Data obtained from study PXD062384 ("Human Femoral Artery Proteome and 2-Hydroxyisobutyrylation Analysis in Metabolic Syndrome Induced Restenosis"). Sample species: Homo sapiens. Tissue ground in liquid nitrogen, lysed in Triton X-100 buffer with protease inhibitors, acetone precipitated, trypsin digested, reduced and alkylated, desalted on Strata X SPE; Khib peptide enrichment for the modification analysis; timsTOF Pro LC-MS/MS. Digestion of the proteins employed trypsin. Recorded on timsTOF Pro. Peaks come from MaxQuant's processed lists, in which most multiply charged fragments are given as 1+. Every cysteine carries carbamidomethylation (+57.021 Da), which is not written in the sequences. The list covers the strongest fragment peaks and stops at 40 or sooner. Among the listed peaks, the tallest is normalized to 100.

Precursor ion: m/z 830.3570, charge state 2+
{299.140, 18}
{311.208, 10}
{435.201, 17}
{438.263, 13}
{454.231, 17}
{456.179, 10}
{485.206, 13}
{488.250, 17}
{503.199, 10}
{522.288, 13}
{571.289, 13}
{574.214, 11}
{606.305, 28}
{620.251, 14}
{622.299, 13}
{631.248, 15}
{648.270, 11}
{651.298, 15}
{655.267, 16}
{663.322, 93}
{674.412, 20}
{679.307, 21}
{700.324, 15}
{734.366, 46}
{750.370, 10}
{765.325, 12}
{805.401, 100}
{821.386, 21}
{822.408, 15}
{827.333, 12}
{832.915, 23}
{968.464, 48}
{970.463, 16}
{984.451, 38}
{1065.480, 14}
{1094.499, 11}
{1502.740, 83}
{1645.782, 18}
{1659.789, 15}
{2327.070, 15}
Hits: no confident match
Precursor neutral mass: 1658.699 Da